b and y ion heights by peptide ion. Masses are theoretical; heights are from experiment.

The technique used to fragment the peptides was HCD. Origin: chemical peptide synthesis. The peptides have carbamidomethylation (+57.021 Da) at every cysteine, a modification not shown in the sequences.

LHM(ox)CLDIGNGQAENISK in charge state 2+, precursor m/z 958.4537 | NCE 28
234.145 / 400 y2
251.150 / 899 b2
398.186 / 300 b3
461.272 / 300 y4
590.314 / 200 y5
661.352 / 200 y6
671.300 / 300 b5
785.343 / 100 b14^2
786.327 / 500 b6
833.382 / 300 y15^2
841.885 / 300 b15^2
846.432 / 200 y8
899.411 / 599 b7
901.912 / 699 y16^2
960.474 / 100 y9
1017.496 / 999 y10
1070.476 / 100 b9
1130.580 / 500 y11
1245.607 / 400 y12
1358.691 / 100 y13
1518.722 / 200 y14
1665.757 / 200 y15

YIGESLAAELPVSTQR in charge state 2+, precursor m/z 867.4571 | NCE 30
175.119 / 40 y1
277.155 / 200 b2
303.178 / 40 y2
334.176 / 110 b3
404.225 / 40 y3
463.219 / 90 b4
491.257 / 120 y4
550.251 / 70 b5
590.326 / 30 y5
663.335 / 60 b6
687.378 / 999 y6
734.372 / 50 b7
800.462 / 440 y7
805.409 / 30 b8
929.505 / 490 y8
934.452 / 60 b9
1000.542 / 789 y9
1047.536 / 20 b10
1071.579 / 859 y10
1184.663 / 220 y11
1271.695 / 310 y12
1400.738 / 30 y13
1457.759 / 250 y14

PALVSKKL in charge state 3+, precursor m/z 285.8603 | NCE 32
132.102 / 40 y1
169.097 / 999 b2
260.197 / 549 y2
282.181 / 330 b3
287.700 / 20 y5^2
381.250 / 20 b4
388.292 / 100 y3
475.324 / 180 y4
574.392 / 130 y5

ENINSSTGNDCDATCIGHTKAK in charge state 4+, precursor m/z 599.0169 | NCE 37
147.113 / 330 y1
218.150 / 450 y2
244.093 / 579 b2
321.190 / 60 y6^2
346.245 / 280 y3
357.177 / 160 b3
447.293 / 400 y4
457.747 / 200 y8^2
471.220 / 60 b4
508.271 / 340 y9^2
543.790 / 420 y10^2
558.252 / 90 b5
584.352 / 180 y5
601.303 / 390 y11^2
641.373 / 999 y6
681.319 / 310 y12^2
738.832 / 210 y13^2
754.457 / 370 y7
795.854 / 90 y14^2
824.364 / 90 y15^2
914.488 / 430 y8
1015.535 / 380 y9
1086.572 / 220 y10
1201.599 / 130 y11

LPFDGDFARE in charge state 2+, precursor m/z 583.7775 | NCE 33
211.144 / 150 b2
304.162 / 30 y2
358.213 / 30 b3
375.199 / 40 y3
473.239 / 30 b4
478.709 / 20 y8^2
522.267 / 300 y4
527.235 / 879 y9^2
637.294 / 50 y5
694.315 / 539 y6
809.342 / 969 y7
956.411 / 999 y8
1053.464 / 210 y9

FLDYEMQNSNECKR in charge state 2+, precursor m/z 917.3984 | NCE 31
175.119 / 300 y1
261.160 / 360 b2
303.214 / 100 y2
376.187 / 959 b3
463.245 / 260 y3
518.235 / 40 y8^2
539.250 / 80 b4
583.756 / 240 y9^2
592.287 / 120 y4
648.277 / 160 y10^2
668.293 / 240 b5
706.330 / 200 y5
729.809 / 599 y11^2
787.322 / 579 y12^2
793.362 / 460 y6
799.333 / 100 b6
843.864 / 200 y13^2
907.405 / 819 y7
927.392 / 40 b7
1035.464 / 799 y8
1166.504 / 999 y9
1295.547 / 539 y10
1458.610 / 200 y11
1573.637 / 340 y12

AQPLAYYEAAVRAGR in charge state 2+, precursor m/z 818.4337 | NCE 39
175.119 / 260 y1
200.103 / 719 b2
232.140 / 40 y2
297.156 / 140 b3
303.178 / 150 y3
350.714 / 50 y7^2
410.240 / 50 b4
578.299 / 30 y10^2
613.817 / 150 y11^2
629.384 / 30 y6
670.359 / 110 y12^2
700.421 / 130 y7
718.886 / 999 y13^2
829.464 / 110 y8
992.527 / 160 y9
1155.591 / 200 y10
1226.628 / 170 y11
1436.765 / 120 y13

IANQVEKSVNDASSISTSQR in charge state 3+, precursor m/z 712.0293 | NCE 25
175.119 / 20 y1
185.128 / 110 b2
299.171 / 60 b3
303.178 / 30 y2
346.190 / 30 y6^2
390.210 / 120 y3
427.230 / 90 b4
433.222 / 30 y8^2
435.738 / 20 b8^2
468.741 / 20 y9^2
491.257 / 230 y4
526.298 / 120 b5
542.293 / 30 b10^2
578.289 / 999 y5
583.276 / 40 y11^2
599.807 / 210 b11^2
635.325 / 210 b12^2
655.341 / 60 b6
678.841 / 110 b13^2
691.373 / 310 y6
722.357 / 50 b14^2
740.374 / 60 y14^2
778.405 / 390 y7
778.899 / 20 b15^2
783.436 / 20 b7
804.895 / 190 y15^2
822.415 / 30 b16^2
854.429 / 170 y16^2
865.437 / 549 y8
870.468 / 50 b8
918.458 / 60 y17^2
936.474 / 110 y9
969.536 / 80 b9
975.480 / 150 y18^2
1010.998 / 90 y19^2
1051.501 / 60 y10
1083.579 / 20 b10
1165.544 / 90 y11
1198.606 / 30 b11
1269.643 / 30 b12
1356.675 / 10 b13
1443.707 / 20 b14